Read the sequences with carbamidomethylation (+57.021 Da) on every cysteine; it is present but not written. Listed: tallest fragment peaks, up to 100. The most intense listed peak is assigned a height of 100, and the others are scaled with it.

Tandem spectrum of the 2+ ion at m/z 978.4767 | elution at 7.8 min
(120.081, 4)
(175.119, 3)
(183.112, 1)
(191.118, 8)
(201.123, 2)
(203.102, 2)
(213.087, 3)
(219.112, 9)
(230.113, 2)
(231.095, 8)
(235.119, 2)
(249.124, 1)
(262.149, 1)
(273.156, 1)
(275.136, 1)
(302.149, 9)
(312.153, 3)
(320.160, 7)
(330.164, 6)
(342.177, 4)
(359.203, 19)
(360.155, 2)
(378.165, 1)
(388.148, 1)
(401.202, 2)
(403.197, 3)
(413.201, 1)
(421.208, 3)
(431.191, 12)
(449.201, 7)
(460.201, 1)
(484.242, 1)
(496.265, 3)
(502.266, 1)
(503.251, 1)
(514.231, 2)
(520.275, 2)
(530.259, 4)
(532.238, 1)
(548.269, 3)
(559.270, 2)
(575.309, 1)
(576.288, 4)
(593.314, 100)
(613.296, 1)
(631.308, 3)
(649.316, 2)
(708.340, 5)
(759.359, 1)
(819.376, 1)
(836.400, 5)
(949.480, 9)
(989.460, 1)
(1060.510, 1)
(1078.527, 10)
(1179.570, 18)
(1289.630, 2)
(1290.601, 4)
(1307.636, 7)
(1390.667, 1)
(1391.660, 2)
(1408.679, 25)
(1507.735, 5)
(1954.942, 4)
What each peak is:
593.314 y5
1408.679 y12
359.203 y3
1179.570 y10
431.191 b4-H2O
1078.527 y9
949.480 y8
302.149 b3-H2O
219.112 b2
191.118 a2
231.095 internal TE
320.160 b3
449.201 b4
1307.636 y11
330.164 internal TEV
1507.735 y13
836.400 y7
708.340 y6
576.288 y5-NH3
1290.601 y11-NH3
530.259 b5-H2O
120.081 imm. F
342.177 y3-NH3
175.119 y1
213.087 internal DP
496.265 y4
548.269 b5
631.308 b6-H2O
312.153 internal TEV-H2O
421.208 a4
235.119 internal PH
1391.660 y12-NH3
520.275 a5
230.113 internal TQ
201.123 internal VT
1289.630 y11-H2O
360.155 internal FTE-H2O
649.316 b6
203.102 internal TE-CO
378.165 internal FTE
460.201 internal TQTE
249.124 internal FT
1390.667 y12-H2O
1060.510 y9-H2O
262.149 y2
575.309 y5-H2O
759.359 b7-H2O
819.376 y7-NH3
183.112 internal VT-H2O
989.460 b9-H2O
Suggested sequence: AFTEVTQTELQDPHPSR (0.99)
Calculated monoisotopic mass: 1954.9385 Da
Precursor mass error: +0.2 ppm
Intensity explained: 93%
Cleavages seen: 15 of 16
Neutral mass: 1954.939 Da
Order not fixed by the main ion series: A1-F2

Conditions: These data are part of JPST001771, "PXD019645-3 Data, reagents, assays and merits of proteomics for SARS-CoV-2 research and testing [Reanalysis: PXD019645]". Sample details: material: cells. The digestion used trypsin. MS used: Orbitrap Fusion Lumos.